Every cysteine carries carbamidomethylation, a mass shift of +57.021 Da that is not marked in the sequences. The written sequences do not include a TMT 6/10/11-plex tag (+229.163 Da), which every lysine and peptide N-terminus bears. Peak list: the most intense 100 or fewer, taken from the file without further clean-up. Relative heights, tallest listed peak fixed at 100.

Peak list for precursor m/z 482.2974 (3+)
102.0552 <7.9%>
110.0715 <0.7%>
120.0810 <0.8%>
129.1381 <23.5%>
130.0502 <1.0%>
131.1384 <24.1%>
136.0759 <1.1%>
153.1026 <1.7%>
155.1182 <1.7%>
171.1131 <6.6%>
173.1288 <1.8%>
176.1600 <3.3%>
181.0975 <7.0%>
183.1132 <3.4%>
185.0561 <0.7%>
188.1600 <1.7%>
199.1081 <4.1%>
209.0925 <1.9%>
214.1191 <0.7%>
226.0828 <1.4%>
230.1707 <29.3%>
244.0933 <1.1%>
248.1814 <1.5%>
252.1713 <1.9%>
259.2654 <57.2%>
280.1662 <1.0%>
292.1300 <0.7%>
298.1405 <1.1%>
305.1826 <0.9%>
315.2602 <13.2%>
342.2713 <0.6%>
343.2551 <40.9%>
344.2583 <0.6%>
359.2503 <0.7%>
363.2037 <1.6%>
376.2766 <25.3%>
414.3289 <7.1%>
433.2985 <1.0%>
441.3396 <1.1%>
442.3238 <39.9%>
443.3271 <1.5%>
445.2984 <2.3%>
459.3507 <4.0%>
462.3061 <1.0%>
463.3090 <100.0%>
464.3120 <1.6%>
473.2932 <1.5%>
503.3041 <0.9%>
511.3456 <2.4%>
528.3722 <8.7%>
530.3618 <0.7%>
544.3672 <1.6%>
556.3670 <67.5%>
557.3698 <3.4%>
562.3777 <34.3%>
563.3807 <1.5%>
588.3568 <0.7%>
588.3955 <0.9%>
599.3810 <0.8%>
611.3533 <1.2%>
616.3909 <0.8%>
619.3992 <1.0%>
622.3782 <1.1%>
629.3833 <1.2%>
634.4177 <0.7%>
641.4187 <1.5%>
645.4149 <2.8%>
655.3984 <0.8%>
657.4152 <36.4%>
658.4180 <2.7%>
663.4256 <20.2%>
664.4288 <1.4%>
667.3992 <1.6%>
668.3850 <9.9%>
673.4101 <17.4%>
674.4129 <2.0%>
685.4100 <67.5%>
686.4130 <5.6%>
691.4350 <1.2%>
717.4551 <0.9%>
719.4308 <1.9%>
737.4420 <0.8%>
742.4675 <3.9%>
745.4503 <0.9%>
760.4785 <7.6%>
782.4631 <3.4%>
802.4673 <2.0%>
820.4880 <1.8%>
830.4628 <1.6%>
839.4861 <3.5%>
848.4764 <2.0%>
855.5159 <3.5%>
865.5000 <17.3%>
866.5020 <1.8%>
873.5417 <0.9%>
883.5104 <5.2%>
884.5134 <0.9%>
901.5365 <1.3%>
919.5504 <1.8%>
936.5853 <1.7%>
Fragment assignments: [(102.0552, "immonium E"), (129.1381, "tag reporter"), (131.1384, "tag reporter"), (171.1131, "internal PT-CO"), (181.0975, "internal PT-H2O"), (199.1081, "internal PT"), (214.1191, "internal VN"), (226.0828, "internal NE-H2O"), (230.1707, "tag ion"), (244.0933, "internal NE"), (315.2602, "a1"), (343.2551, "b1"), (344.2583, "b1 13C"), (359.2503, "y1-NH3"), (376.2766, "y1"), (414.3289, "a2"), (442.3238, "b2"), (443.3271, "b2 13C"), (445.2984, "y2-H2O"), (463.3090, "y2"), (464.3120, "y2 13C"), (528.3722, "a3"), (544.3672, "y3-H2O"), (556.3670, "b3"), (557.3698, "b3 13C"), (562.3777, "y3"), (563.3807, "y3 13C"), (645.4149, "y4-H2O"), (657.4152, "a4"), (658.4180, "a4 13C"), (663.4256, "y4"), (664.4288, "y4 13C"), (667.3992, "b4-H2O"), (668.3850, "b4-NH3"), (685.4100, "b4"), (686.4130, "b4 13C"), (742.4675, "y5-H2O"), (760.4785, "y5"), (782.4631, "b5"), (855.5159, "a6"), (865.5000, "b6-H2O"), (866.5020, "b6-H2O 13C"), (883.5104, "b6"), (884.5134, "b6 13C")]
Sequences that fit:
1. LVNEPTVSK: 99%
PTMs: only the fixed ones | Calculated mass: 1443.8703 Da | Share of listed intensity explained: 81% | Bonds covered: 8 of 8 | Source protein: Phosphoenolpyruvate-protein phosphotransferase (ptsI, P08838) | Protein positions: 256-264 | Neutral mass: 1443.870 Da

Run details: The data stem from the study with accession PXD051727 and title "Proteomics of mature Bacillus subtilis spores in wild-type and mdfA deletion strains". The sample analysed here came from Bacillus subtilis PY79. The study asks how metabolic differentiation during sporulation, which depends on the mdfA (yjbA) gene, affects the proteome of mature Bacillus subtilis spores. Wild-type and mdfA deletion spores were labelled with two TMT10plex tags (129C and 130N), combined, and split into eight high-pH reversed-phase fractions. Sample details: strain: PY79; material: mature spores; extract: high pH reversed-phase peptide fraction; fraction: 4. Digestion protease: trypsin. Instrument | Orbitrap Fusion.